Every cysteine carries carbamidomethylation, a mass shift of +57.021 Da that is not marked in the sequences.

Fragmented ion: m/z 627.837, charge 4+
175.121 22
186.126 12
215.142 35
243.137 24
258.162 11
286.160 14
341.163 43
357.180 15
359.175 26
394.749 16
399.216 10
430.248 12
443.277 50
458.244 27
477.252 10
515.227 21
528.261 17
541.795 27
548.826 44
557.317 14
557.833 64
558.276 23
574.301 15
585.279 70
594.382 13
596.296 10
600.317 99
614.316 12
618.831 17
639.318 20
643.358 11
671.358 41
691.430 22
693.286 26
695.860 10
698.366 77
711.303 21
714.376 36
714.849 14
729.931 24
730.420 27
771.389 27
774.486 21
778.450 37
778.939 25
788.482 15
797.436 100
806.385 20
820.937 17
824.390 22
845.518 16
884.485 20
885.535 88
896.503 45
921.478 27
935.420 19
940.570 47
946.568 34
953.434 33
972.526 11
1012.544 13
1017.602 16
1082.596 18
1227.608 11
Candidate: ELSHEDLEPPPEHIPPPPRPPK
Confidence: 90%
PTMs: none; Intensity explained: 32%; Bonds covered: 9 of 21; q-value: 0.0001; Species: Homo sapiens; Observed mass: 2507.319 Da; Order taken from the database: E1-L2, S3-D6, P10-I14, P18-K22
What each peak is: 215.142 = a2 | 243.137 = b2 | 394.749 = y7 2+ | 443.277 = y8 2+ | 477.252 = int. PEHI | 558.276 = int. PPPEH | 574.301 = int. PPEHI | 594.382 = y5 | 671.358 = int. PPPEHI | 691.430 = y6 | 693.286 = b6-H2O | 711.303 = b6 | 729.931 = y13 2+ | 778.450 = y14 2+ | 788.482 = y7 | 806.385 = b7-H2O | 824.390 = b7 | 885.535 = y8 | 935.420 = b8-H2O | 953.434 = b8 | 1012.544 = y18-H2O 2+

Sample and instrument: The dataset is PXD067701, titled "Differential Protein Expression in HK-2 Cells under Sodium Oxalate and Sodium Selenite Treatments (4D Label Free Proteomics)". Material from Homo sapiens was analysed. The sample: strain: HK-2; material: cells; treatment: sodium oxalate. Digested with trypsin. Measured on Q Exactive (HCD).